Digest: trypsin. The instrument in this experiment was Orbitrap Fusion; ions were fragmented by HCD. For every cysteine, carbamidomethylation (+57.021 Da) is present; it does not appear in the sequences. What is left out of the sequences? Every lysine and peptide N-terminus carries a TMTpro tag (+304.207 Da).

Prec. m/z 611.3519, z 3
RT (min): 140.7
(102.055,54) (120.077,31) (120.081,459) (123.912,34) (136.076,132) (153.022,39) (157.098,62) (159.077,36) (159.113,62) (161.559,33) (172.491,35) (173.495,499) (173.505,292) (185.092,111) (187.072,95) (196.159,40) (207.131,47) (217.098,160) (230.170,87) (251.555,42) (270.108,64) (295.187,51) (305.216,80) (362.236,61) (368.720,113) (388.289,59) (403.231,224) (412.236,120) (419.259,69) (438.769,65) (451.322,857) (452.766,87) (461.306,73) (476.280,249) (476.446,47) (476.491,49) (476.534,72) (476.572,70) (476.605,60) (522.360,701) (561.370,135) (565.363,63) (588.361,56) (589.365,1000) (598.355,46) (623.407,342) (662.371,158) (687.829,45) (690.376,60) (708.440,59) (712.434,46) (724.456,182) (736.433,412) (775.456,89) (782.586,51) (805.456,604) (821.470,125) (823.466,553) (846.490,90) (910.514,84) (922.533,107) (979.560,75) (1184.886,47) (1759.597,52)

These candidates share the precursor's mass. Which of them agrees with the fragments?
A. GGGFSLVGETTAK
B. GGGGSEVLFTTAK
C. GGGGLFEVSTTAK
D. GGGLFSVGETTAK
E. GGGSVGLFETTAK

Candidate D.

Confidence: 99%
Peak labels: 102.055 imm E; 120.081 imm F; 157.098 VG internal; 159.077 GE-CO internal; 187.072 GE internal; 305.216 whole tag; 362.236 b1; 419.259 b2; 451.322 y1; 476.280 b3; 522.360 y2; 561.370 a4; 589.365 b4; 623.407 y3; 708.440 a5; 724.456 y4; 736.433 b5; 805.456 b6-H2O; 823.466 b6; 910.514 y6; 922.533 b7; 979.560 b8